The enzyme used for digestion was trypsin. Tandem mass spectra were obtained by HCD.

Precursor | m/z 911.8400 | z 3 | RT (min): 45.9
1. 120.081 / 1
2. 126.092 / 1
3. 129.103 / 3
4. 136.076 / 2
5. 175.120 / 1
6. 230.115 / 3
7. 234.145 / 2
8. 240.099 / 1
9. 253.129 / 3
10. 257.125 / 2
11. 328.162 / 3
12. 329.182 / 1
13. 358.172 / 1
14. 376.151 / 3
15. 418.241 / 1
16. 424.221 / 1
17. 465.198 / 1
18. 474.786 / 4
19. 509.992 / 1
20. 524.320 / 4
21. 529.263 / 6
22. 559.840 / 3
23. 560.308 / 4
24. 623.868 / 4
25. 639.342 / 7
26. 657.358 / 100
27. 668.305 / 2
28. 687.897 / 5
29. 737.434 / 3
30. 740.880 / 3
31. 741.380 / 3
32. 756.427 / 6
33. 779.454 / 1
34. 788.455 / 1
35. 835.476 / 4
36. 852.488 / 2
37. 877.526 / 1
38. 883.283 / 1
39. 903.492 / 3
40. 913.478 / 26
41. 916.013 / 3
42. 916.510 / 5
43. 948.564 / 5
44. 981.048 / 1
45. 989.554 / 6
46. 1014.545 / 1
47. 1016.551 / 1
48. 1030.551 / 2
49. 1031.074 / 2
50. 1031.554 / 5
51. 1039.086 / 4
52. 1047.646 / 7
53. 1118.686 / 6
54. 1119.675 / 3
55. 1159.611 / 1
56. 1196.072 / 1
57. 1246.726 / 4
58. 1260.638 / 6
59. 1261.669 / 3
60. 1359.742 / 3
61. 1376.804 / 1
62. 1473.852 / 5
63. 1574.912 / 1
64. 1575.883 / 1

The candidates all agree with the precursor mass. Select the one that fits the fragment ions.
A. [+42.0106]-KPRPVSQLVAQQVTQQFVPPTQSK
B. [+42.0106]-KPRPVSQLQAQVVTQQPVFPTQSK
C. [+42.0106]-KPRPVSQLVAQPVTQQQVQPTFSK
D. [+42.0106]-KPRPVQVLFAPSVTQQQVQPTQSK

(A)

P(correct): 99%
Peak identities: F immonium (120.081) | y1-H2O (129.103) | TQ internal (230.115) | y2 (234.145) | QQ internal (257.125) | AQQ internal (328.162) | y6²⁺ (329.182) | TQQ internal (358.172) | b7²⁺ (418.241) | PPTQ internal (424.221) | b8²⁺ (474.786) | b9²⁺ (524.320) | b10²⁺ (559.840) | y5 (560.308) | b11²⁺ (623.868) | y6-H2O (639.342) | y6 (657.358) | b12²⁺ (687.897) | b13²⁺ (737.434) | y7 (756.427) | b14-NH3²⁺ (779.454) | b7 (835.476) | y8 (903.492) | b16²⁺ (916.013) | b16²⁺ isotope (916.510) | b8 (948.564) | b17-NH3²⁺ (981.048) | b17²⁺ (989.554) | y9 (1031.554) | b18²⁺ (1039.086) | b9 (1047.646) | b10 (1118.686) | y10 (1159.611) | b11 (1246.726) | y12 (1359.742) | b13 (1473.852) | b14 (1574.912)